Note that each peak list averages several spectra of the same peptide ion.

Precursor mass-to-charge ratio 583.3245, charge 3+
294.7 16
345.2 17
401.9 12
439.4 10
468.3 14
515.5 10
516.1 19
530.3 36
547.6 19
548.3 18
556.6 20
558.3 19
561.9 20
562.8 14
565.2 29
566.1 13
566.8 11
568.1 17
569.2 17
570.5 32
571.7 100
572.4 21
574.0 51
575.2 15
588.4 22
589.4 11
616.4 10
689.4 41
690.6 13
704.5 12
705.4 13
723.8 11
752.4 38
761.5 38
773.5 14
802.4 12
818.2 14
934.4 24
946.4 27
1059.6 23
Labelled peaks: 588.4 y(5); 294.7 y(5)²⁺; 689.4 y(6); 345.2 y(6)²⁺; 802.4 y(7); 401.9 y(7)²⁺; 761.5 y(13)²⁺; 818.2 y(14)²⁺; 558.3 b(5); 705.4 b(6); 946.4 b(8); 1059.6 b(9); 530.3 b(9)²⁺; 752.4 y(13)-H2O²⁺; 571.7 b(10)-H2O²⁺; 589.4 y(5) M+1; 690.6 y(6) M+1
Leading candidate: LITETFLQITPTQSR
Match probability: 99%
Runners-up: none
Chemical formula: C78H130N20O25; Bond coverage: 7 of 14; Protein's organism: Schizosaccharomyces pombe; Order not fixed by the main ion series: T3-T5, L7-Q8, P11-R15

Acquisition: Organism: Schizosaccharomyces pombe. Fragmentation | CID. Fragments were measured at unit resolution, so match them within 0.5 m/z.